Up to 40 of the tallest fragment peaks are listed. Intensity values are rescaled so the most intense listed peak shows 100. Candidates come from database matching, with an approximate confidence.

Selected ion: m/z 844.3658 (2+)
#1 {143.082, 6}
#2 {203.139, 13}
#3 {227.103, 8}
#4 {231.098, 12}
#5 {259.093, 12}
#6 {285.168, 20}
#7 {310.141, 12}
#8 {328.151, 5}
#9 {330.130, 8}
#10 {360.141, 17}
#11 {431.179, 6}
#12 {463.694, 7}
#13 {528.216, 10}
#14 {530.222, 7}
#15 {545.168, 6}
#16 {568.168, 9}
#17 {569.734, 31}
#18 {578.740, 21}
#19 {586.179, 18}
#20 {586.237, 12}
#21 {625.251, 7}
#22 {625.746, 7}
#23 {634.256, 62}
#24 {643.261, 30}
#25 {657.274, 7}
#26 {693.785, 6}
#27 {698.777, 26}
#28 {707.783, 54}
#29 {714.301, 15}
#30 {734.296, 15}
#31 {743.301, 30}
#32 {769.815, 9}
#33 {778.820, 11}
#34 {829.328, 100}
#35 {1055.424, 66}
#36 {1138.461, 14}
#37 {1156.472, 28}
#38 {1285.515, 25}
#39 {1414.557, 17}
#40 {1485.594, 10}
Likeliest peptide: RQPNCDDPETEEAAL (99%)
Modifications: none; Elemental formula: C67H106N20O29S; Monoisotopic mass: 1686.7155 Da; Species: Homo sapiens; Residues the ladder does not order: R1-Q2, P3-D6
Marked peaks: 203.139 (y2) | 285.168 (b2) | 714.301 (b6) | 829.328 (b7) | 463.694 (b8++) | 1055.424 (b9) | 528.216 (b9++) | 1156.472 (b10) | 578.740 (b10++) | 1285.515 (b11) | 643.261 (b11++) | 1414.557 (b12) | 707.783 (b12++) | 1485.594 (b13) | 743.301 (b13++) | 778.820 (b14++) | 1138.461 (b10-H2O) | 569.734 (b10-H2O++) | 634.256 (b11-H2O++) | 698.777 (b12-H2O++) | 734.296 (b13-H2O++) | 769.815 (b14-H2O++) | 143.082 (internal AA) | 227.103 (internal PE) | 231.098 (internal ET) | 259.093 (internal EE) | 310.141 (internal PET-H2O) | 328.151 (internal PET) | 330.130 (internal EEA) | 360.141 (internal ETE) | 431.179 (internal TEEA) | 545.168 (internal PNCDD) | 586.237 (internal PETEE) | 657.274 (internal PETEEA)

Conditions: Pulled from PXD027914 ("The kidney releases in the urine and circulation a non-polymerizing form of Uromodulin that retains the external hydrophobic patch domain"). The sample originates from Homo sapiens. Recorded for this sample: method: Orbitrap Fusion Lumos, chymotrypsin digest, EThcD. The peptides result from digestion with chymotrypsin. The fragments were produced by HCD.